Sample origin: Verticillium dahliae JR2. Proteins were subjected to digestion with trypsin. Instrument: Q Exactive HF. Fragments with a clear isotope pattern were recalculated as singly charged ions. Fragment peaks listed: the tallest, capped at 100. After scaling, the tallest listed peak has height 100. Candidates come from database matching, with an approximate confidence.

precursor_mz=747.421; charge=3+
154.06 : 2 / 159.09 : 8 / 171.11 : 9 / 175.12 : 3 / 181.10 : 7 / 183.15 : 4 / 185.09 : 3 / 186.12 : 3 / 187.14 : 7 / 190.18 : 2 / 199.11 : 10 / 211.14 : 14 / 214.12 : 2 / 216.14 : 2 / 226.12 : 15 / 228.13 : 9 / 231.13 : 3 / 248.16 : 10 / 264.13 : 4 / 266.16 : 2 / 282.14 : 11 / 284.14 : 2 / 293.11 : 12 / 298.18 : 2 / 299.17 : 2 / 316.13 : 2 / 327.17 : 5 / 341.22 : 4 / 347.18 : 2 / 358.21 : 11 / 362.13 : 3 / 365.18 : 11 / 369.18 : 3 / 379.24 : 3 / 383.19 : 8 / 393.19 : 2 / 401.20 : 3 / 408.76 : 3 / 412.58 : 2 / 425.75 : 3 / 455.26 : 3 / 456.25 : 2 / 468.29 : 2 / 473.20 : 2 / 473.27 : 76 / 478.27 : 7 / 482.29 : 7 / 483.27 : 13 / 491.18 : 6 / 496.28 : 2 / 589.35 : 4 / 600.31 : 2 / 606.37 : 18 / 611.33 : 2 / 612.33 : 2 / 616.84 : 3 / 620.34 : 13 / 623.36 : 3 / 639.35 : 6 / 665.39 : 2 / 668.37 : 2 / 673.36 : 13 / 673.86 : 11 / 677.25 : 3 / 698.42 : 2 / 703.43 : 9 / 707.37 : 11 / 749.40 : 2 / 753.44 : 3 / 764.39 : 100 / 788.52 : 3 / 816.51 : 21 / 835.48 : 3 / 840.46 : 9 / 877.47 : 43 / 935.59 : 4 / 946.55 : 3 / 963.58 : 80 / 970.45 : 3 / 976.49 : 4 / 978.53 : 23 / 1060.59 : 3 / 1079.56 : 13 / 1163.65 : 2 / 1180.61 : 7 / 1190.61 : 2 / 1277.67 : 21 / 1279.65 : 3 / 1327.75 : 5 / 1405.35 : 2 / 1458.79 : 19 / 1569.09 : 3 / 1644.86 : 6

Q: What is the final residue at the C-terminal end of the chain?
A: K = lysine.

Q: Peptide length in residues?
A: The peptide is 20 residues long.

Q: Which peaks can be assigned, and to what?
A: IG internal 171.11, PT-H2O internal 181.10, LP-CO internal 183.15, PT internal 199.11, LP internal 211.14, PQ internal 226.12, y4-H2O^2 228.13, y2 248.16, b2 266.16, PQT internal 327.17, LNL internal 341.22, y3-H2O 358.21, b3 379.24, PTTT internal 401.20, b7^2 408.76, y4-H2O 455.26, y4-NH3 456.25, y4 473.27, HLNL internal 478.27, b8^2 482.29, b5-NH3 589.35, b5 606.37, y5 620.34, b11-NH3^2 623.36, y12^2 639.35, b6 703.43, y6 707.37, y7 764.39, b7 816.51, y8 877.47, b8-NH3 946.55, b8 963.58, y9 978.53, y10 1079.56, y11 1180.61, y12 1277.67

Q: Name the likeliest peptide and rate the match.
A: KHLNLPLFPTTTIGSFPQTK (99%)

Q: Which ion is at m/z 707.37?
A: The peak at m/z 707.37 comes from y6, that is, the last 6 residues (SFPQTK), charge 1+.

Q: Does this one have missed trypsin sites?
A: Count: 1. Location: after K1.

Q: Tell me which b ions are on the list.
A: b2, b3, b5, b6, b7 and b8.

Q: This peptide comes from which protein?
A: 5-methyltetrahydropteroyltriglutamate--homocysteine S-methyltransferase (BJF96_g7492, A0A2J8FR33), residues 427 to 446.